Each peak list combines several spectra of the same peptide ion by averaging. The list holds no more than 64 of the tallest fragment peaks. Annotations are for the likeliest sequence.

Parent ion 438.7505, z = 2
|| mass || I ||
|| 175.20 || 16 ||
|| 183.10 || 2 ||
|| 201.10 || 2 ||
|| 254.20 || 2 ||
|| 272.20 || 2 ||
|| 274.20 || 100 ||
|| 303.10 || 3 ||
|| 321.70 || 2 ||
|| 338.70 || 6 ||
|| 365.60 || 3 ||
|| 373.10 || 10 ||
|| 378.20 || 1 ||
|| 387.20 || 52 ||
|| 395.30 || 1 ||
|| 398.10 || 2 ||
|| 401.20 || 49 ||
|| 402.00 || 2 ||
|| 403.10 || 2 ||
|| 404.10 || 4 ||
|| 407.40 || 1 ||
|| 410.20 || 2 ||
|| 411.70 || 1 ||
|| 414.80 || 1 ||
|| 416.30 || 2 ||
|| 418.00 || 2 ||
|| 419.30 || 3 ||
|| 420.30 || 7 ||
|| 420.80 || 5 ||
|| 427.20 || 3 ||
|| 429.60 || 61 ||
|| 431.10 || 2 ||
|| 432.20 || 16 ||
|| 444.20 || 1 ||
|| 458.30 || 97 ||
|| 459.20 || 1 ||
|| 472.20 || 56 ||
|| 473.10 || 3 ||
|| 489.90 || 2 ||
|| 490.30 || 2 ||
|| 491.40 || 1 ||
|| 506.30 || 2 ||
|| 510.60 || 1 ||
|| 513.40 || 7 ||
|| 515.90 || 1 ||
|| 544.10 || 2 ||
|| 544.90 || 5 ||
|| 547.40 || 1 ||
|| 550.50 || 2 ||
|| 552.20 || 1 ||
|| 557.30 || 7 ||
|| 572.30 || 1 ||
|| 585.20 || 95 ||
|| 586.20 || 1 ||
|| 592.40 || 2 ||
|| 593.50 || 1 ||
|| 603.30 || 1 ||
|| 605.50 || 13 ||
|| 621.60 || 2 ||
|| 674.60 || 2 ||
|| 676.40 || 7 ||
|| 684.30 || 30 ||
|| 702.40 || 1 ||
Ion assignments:
175.20 y1
274.20 y2
338.70 y6²⁺
387.20 y3
401.20 b4-H2O
419.30 b4
429.60 parent-H2O²⁺
458.30 y4
459.20 y4 iso1
472.20 b5-H2O
473.10 b5-H2O iso1
605.50 y5
676.40 y6
684.30 b7-H2O
Proposed peptide: EAAFAIVR, probability 0.99
PTMs: none
Chemical formula: C40H65N11O11
Intensity explained: 69%
Source protein: Probable ADP-ribosylation factor-binding protein C25H2.16c (SPBC25H2.16c, P87157)
Protein positions: 45-52
Order not shown by the fragments: E1-A2

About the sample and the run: Species: Schizosaccharomyces pombe. Acquired with CID fragmentation. Fragment m/z values are accurate only to about 0.5.